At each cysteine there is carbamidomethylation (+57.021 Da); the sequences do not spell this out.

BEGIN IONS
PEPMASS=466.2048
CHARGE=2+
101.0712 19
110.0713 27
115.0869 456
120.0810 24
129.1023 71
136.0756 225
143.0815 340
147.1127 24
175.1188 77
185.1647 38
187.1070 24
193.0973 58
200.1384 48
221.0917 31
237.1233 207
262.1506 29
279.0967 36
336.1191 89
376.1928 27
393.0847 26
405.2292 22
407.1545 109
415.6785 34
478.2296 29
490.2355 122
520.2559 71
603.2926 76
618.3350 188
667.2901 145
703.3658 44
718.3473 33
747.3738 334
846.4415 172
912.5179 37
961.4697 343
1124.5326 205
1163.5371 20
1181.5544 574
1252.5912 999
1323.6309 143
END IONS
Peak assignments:
mz,ion
175.1188,y1 +R
405.2292,y3 +VM
520.2559,y4 +D
667.2901,y5 +M[Oxidation]
415.6785,y6^2 +Y
603.2926,y5-64
237.1233,a2
136.0756,immonium Y
Top hit: TYM[Oxidation]DVMR
Match probability: 0.90
Modifications: oxidation on M3
Chemical formula: C38H62N10O13S2
Calculated monoisotopic mass: 930.3939 Da
Precursor mass error: +1.2 ppm
Share of listed intensity explained: 15%
Backbone bonds with an ion: 5 of 6
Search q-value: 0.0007
Protein: Splicing factor 3B subunit 1 (SF3B1, O75533)
Precursor neutral mass: 930.395 Da
Stretches of unproven order: V5-M6

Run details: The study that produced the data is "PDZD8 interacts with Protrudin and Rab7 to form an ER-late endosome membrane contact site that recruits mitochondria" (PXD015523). Organism of origin: Homo sapiens. The proteins had been digested by trypsin. Recorded on Q Exactive Plus. Fragments with a clear isotope pattern were recalculated as singly charged ions.